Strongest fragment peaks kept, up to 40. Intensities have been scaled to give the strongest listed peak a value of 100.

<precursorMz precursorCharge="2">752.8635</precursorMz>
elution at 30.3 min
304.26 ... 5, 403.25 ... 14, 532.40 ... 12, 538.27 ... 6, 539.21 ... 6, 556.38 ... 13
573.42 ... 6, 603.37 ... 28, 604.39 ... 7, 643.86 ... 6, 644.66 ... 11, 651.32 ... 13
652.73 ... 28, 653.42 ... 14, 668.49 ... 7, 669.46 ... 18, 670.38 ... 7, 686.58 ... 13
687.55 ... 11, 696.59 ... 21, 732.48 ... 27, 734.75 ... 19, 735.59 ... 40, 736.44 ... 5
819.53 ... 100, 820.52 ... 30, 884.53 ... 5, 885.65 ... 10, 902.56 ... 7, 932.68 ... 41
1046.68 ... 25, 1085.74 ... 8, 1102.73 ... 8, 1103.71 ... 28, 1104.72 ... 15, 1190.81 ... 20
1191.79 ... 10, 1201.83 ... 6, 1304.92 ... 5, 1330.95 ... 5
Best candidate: ISNSGNLSEAEVER, 99%
Modified residues: none; Elemental formula: C60H101N19O26; Mass error: -2.7 ppm; Explained intensity: 75%; Backbone bonds with an ion: 13 of 13; Protein match: Chaperone protein DnaK (dnaK, Q6MT06); Termini: one end was not made by the enzyme; Stretches of unproven order: none
Peak labels:
304.26 ... 5 "y2", 403.25 ... 14 "y3", 532.40 ... 12 "y4", 538.27 ... 6 "unassigned", 539.21 ... 6 "unassigned", 556.38 ... 13 "b6-17"
573.42 ... 6 "b6", 603.37 ... 28 "y5", 604.39 ... 7 "y5 iso1", 643.86 ... 6 "unassigned", 644.66 ... 11 "unassigned", 651.32 ... 13 "unassigned"
652.73 ... 28 "unassigned", 653.42 ... 14 "unassigned", 668.49 ... 7 "b7-18", 669.46 ... 18 "b7-17", 670.38 ... 7 "b7-17 iso1", 686.58 ... 13 "b7"
687.55 ... 11 "unassigned", 696.59 ... 21 "y13(2+)", 732.48 ... 27 "y6", 734.75 ... 19 "unassigned", 735.59 ... 40 "unassigned", 736.44 ... 5 "unassigned"
819.53 ... 100 "y7", 820.52 ... 30 "y7 iso1", 884.53 ... 5 "b9-18", 885.65 ... 10 "b9-17", 902.56 ... 7 "b9", 932.68 ... 41 "y8"
1046.68 ... 25 "y9", 1085.74 ... 8 "unassigned", 1102.73 ... 8 "b11", 1103.71 ... 28 "y10", 1104.72 ... 15 "y10 iso1", 1190.81 ... 20 "y11"
1191.79 ... 10 "y11 iso1", 1201.83 ... 6 "b12", 1304.92 ... 5 "y12", 1330.95 ... 5 "b13"

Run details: The study covers Mycoplasmoides genitalium G37 and Mycoplasma mycoides subsp. capri str. GM12. Enzyme used for proteolysis: trypsin. What were the spectra measured on? LTQ Orbitrap Velos Pro. The fragment scans are low resolution (about ±0.5 m/z).